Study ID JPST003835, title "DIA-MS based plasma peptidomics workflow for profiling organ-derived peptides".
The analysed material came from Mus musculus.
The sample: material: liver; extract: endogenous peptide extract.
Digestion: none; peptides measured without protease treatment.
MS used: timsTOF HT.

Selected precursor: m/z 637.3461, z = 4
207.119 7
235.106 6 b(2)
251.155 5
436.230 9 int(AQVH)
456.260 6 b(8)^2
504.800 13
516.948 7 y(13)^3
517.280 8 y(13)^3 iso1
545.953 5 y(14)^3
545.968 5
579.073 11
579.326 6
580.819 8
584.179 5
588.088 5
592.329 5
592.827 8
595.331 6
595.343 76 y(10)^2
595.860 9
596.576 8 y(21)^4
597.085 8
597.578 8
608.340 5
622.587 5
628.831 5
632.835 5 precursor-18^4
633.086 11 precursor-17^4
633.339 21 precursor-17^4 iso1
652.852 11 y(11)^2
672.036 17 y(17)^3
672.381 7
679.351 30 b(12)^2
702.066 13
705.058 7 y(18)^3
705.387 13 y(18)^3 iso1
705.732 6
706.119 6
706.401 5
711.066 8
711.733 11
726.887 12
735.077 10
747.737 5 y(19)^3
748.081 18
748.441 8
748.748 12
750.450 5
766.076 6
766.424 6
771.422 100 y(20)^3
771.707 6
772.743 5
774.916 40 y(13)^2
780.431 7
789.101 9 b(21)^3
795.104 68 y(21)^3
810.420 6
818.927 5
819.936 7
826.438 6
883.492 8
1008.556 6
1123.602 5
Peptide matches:
- YAAQVHLKSPFDPDNKRVKGIY 90%
Matched intensity: 59%
Bond coverage: 10 of 21
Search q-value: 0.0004
From protein: Sarcosine dehydrogenase, mitochondrial (Sardh, Q99LB7)
Residues: 898-919